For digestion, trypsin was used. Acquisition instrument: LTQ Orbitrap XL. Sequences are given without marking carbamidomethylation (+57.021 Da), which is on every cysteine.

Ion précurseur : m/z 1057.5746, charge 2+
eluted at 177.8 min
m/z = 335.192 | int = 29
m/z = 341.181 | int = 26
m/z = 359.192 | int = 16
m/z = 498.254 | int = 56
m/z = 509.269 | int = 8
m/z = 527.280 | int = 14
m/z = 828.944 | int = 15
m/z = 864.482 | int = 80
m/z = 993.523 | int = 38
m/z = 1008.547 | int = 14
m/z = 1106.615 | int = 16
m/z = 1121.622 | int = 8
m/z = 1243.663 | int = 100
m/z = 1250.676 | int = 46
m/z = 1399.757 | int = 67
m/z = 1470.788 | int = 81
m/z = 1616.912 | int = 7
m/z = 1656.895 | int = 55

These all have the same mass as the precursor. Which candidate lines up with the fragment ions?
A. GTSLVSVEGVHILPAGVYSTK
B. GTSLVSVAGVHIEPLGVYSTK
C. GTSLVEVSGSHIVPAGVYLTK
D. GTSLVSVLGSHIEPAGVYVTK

The answer is B. The b and y ion matches total 7 for A, 15 for B, 3 for C and 4 for D.

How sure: very strong
Marked peaks:
335.192	y3+
341.181	b4-H2O+
359.192	b4+
498.254	y4+
527.280	b6-H2O+
828.944	y16++
864.482	y8+
993.523	y9+
1008.547	b11+
1106.615	y10+
1121.622	b12+
1243.663	y11+
1250.676	b13+
1399.757	y13+
1470.788	y14+
1616.912	b17+
1656.895	y16+